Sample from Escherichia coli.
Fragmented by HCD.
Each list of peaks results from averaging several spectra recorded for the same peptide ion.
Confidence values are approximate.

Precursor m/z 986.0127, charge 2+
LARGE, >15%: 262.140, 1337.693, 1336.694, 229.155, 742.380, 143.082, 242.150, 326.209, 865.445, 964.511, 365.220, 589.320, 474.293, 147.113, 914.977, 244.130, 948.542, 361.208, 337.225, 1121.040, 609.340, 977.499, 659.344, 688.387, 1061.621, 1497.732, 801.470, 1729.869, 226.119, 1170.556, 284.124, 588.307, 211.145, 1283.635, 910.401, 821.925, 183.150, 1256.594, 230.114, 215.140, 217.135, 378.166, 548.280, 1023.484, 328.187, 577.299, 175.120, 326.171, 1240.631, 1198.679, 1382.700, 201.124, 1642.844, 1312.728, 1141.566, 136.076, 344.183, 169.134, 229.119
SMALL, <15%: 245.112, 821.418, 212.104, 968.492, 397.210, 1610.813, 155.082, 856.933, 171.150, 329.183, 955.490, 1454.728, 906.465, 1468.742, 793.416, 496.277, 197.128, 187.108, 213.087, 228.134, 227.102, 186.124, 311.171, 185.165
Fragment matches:
y1 +K	147.113
y2 +D	262.140
y3 +V	361.208
y4 +L	474.293
y5 +D	589.320
y6 +V	688.387
y7 +L	801.470
y8 +F	948.542
y9 +L	1061.621
y10 +H	1198.679
y11 +N	1312.728
y14++ +GTD	793.416
y15 +G	1642.844
y15++	821.925
y16 +S	1729.869
y16++	865.445
y17++ +V	914.977
b1 +(+43.01)-V	143.082
b2 +V	242.150
b3 +S	329.183
b9	910.401
b10 +L	1023.484
b11 +F	1170.556
b12 +L	1283.635
b13 +V	1382.700
b14 +D	1497.732
b15 +L	1610.813
y2-H2O	244.130
y2-NH3	245.112
y3-NH3	344.183
y16-NH3++	856.933
y17-NH3++	906.465
b3-H2O	311.171
p-NH3++	977.499
int VS	187.108
int DL-CO	201.124
int DL	229.119
int LVD	328.187
Match: (+43.01)-VVSGGTDNHLFLVDLVDK
How sure: very high, 99%
Calculated monoisotopic mass: 1970.0109 Da
Protein: Serine hydroxymethyltransferase (glyA, P0A825)
Position in protein: 309-326
Protein's organism: Escherichia coli
Residues whose order the peaks leave open: G5-D7